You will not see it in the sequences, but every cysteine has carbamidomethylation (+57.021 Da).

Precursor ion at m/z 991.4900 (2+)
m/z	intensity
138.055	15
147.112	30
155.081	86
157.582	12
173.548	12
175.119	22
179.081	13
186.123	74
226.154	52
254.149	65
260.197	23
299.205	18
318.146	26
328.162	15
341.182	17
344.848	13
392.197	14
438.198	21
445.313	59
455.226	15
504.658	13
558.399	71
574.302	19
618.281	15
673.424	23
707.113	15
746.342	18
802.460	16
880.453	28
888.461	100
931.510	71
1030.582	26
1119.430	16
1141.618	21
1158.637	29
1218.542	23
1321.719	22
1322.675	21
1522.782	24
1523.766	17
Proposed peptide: (+43.01)-YPGVSNYQVEEDIGKLK, 0.90
Modified residues: carbamylation on the N-terminus; Precursor mass error: -7.0 ppm; Explained intensity: 64%; Protein: NEDD8-activating enzyme E1 regulatory subunit (NAE1, Q13564); Protein positions: 442-458; Species: Homo sapiens; Observed mass: 1980.965 Da
Peak assignments: y1+ (147.112), int. PG (155.081), a1+ (179.081), int. GK (186.123), int. PGV (254.149), y2+ (260.197), int. PGVS (341.182), y4+ (445.313), int. PGVSN (455.226), y5+ (558.399), y6+ (673.424), y7+ (802.460), y16++ (888.461), y8+ (931.510), y9+ (1030.582), y10-NH3+ (1141.618), y10+ (1158.637), y13+ (1522.782)

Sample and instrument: Sample origin: Homo sapiens. Sample details: material: lung tissue; clinical group: lung squamous cell carcinoma tumor; method: label-free LC-MS/MS, Q Exactive, basic reversed-phase fractionation; fraction: bRPLC fraction 12. The digesting enzyme was trypsin. For these spectra the fragmentation method was HCD.